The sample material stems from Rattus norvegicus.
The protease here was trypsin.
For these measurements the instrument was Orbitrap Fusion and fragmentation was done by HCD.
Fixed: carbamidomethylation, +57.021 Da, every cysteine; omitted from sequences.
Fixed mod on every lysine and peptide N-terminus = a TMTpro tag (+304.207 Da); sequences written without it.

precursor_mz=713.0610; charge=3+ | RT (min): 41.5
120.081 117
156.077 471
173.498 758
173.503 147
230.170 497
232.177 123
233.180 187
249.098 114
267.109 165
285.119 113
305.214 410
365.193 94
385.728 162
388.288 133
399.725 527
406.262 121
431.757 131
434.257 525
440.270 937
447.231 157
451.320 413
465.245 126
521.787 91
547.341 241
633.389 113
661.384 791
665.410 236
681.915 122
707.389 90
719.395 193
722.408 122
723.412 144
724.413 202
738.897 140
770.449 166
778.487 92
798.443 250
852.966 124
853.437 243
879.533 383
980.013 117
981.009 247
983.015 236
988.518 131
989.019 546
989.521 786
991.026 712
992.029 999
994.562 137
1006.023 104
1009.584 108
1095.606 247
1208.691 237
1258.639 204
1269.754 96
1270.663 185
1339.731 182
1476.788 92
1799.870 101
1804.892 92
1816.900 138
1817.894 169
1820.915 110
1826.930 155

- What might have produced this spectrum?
  - ELNHMLTDTGNRK [0.99]

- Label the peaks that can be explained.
  intact tag at 305.214; int(LNH) at 365.193; b4^2 at 399.725; a1 at 406.262; y5-NH3^2 at 431.757; b1 at 434.257; y5^2 at 440.270; y1 at 451.320; b5^2 at 465.245; b6^2 at 521.787; b2 at 547.341; a3 at 633.389; b3 at 661.384; precursor-NH3^3 at 707.389; y10^2 at 738.897; a4 at 770.449; y4 at 778.487; b4 at 798.443; y5 at 879.533; y6 at 994.562; y7 at 1095.606; y8 at 1208.691; b8 at 1258.639; y9 at 1339.731; y10 at 1476.788

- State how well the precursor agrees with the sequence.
  The theoretical m/z is 713.0608, which gives an error of +0.2 ppm.

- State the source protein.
  Protein S100-A16 (S100a16, A6J6N9), residues 45 to 57.

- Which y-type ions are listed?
  y1, y4, y5, y6, y7, y8, y9 and y10.